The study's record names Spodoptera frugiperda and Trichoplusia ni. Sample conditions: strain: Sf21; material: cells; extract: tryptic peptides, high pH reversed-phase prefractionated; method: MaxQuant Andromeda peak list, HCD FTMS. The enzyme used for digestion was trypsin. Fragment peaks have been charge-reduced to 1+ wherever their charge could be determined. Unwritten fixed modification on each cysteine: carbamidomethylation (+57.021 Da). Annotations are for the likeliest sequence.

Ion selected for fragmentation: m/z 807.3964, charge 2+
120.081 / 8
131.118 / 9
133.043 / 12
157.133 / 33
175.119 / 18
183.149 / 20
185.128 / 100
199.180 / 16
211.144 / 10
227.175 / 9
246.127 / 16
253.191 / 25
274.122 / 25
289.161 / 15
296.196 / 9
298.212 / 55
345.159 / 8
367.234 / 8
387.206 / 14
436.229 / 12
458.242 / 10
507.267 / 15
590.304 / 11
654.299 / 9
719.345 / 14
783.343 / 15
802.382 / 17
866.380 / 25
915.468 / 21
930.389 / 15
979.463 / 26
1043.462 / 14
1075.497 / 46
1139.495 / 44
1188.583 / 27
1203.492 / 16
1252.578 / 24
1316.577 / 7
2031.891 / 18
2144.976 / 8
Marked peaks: [(175.12, "y1"), (289.16, "y2"), (436.23, "y3"), (507.27, "y4"), (654.30, "y5"), (783.34, "y6"), (1043.46, "y8"), (1203.49, "y9"), (1316.58, "y10"), (185.13, "b2"), (298.21, "b3"), (590.30, "y5-CH4SO"), (719.35, "y6-CH4SO"), (866.38, "y7-CH4SO"), (979.46, "y8-CH4SO"), (1139.50, "y9-CH4SO"), (1252.58, "y10-CH4SO"), (157.13, "a2"), (199.18, "internal-IL-CO"), (227.18, "internal-IL"), (246.13, "internal-LC-CO"), (274.12, "internal-LC"), (387.21, "internal-ILC"), (458.24, "internal-AILC"), (120.08, "imm. F"), (133.04, "imm. C(cam)")]
Match: IAILCLM[Oxidation]EM[Oxidation]AFNR (prob. 99%)
Mods: oxidation on M7 and oxidation on M9 | Molecular formula: C69H116N18O20S3 | Intensity explained: 70% | Bonds covered: 10 of 12 | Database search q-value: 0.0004 | From protein: 26S proteasome non-ATPase regulatory subunit 13 (LOC118280467, A0A2H1VPB4) | Species: Spodoptera frugiperda